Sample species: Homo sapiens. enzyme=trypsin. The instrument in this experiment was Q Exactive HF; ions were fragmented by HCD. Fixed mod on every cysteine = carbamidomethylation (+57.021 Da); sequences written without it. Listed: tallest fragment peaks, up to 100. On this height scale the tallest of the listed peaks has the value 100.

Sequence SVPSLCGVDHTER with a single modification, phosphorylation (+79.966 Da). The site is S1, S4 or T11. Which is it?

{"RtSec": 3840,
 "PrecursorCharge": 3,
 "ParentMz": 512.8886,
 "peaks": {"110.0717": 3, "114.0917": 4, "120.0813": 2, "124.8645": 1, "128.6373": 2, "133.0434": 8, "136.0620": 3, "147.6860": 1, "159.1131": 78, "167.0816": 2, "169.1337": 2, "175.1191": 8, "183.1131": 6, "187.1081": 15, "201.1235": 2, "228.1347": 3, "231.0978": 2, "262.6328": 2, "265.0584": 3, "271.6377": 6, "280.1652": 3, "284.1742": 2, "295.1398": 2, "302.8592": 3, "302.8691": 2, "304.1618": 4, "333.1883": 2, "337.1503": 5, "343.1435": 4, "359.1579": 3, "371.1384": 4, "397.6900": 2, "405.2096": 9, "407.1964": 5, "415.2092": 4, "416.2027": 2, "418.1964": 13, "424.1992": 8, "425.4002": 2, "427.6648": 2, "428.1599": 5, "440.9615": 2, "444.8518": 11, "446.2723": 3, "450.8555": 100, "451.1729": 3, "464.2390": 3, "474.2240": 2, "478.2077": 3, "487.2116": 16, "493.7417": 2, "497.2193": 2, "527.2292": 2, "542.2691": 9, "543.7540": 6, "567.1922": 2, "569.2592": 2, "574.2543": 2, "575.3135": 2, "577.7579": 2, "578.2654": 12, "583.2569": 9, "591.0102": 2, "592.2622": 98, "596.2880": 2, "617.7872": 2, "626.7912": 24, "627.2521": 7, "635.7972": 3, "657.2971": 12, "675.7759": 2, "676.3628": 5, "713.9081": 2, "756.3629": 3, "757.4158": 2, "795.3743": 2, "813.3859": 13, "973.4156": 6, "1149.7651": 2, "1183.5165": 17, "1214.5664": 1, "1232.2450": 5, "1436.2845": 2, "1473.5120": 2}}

The ion evidence from b2 at 187.1081, y10++ at 627.2521 and y11++ at 675.7759 matches a modified S4 and not a modification on S1. Ion evidence (y8++ at 487.2116, y5 at 657.2971 and y7 at 813.3859) fits S4, not T11. The modification resides on S4; written in full, SVPS[+79.9663]LCGVDHTER.

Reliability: 0.99
Peak assignments:
* 110.0717 = immonium H
* 133.0434 = immonium C(cam)
* 159.1131 = a2
* 175.1191 = y1
* 187.1081 = b2
* 262.6328 = y4-H2O++
* 271.6377 = y4++
* 304.1618 = y2
* 405.2096 = y3
* 407.1964 = y7++
* 450.8555 = y11+++
* 478.2077 = y8-H2O++
* 487.2116 = y8++
* 542.2691 = y4
* 543.7540 = y9++
* 578.2654 = y10-H3PO4++
* 626.7912 = y11-H3PO4++
* 627.2521 = y10++
* 657.2971 = y5
* 675.7759 = y11++
* 756.3629 = y6
* 795.3743 = y7-H2O
* 813.3859 = y7
* 973.4156 = y8